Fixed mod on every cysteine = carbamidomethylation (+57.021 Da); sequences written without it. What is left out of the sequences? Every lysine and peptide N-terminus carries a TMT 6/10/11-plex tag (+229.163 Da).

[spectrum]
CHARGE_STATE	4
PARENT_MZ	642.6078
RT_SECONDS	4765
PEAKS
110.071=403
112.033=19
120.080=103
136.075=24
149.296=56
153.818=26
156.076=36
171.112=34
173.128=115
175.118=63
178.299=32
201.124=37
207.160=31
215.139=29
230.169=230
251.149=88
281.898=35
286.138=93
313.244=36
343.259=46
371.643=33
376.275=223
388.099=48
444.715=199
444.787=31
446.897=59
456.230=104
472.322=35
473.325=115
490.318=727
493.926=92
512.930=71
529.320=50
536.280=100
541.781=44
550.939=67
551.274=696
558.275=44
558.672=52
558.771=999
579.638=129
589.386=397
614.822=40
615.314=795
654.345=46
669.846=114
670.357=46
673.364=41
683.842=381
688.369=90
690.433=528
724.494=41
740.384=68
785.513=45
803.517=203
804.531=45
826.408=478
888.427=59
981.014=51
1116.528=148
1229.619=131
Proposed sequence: EREEDIDLHLGDILTVNK (99%)
Monoisotopic mass: 2566.4008 Da | Precursor mass error: +0.5 ppm | Matched intensity: 81% | Cleavages seen: 12 of 17
Ions assigned: b(7)++ = 558.771, b(8)++ = 615.314, y(2) = 490.318, b(12)+++ = 551.274, y(4) = 690.433, b(12)++ = 826.408, immonium H = 110.071, y(3) = 589.386, b(9)++ = 683.842, cleaved tag = 230.169, y(1) = 376.275, y(5) = 803.517, b(5)++ = 444.715, b(7) = 1116.528, b(8) = 1229.619, internal TV-CO = 173.128, b(9)+++ = 456.230, internal LGD = 286.138, b(10)+++ = 493.926, internal LH = 251.149, b(11)+++ = 512.930, b(10)++ = 740.384, b(5) = 888.427, b(15)-H2O++ = 981.014, y(5)-H2O = 785.513, internal TV = 201.124, internal LG = 171.112, internal LT = 215.139

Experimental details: Species in the dataset: Homo sapiens and Mus musculus. Sample details: method: TMT isobaric labelling, high pH reversed-phase fractionation, nanoLC-MS/MS DDA; fraction: fraction 10. Proteins were subjected to digestion with trypsin. Fragmentation by HCD.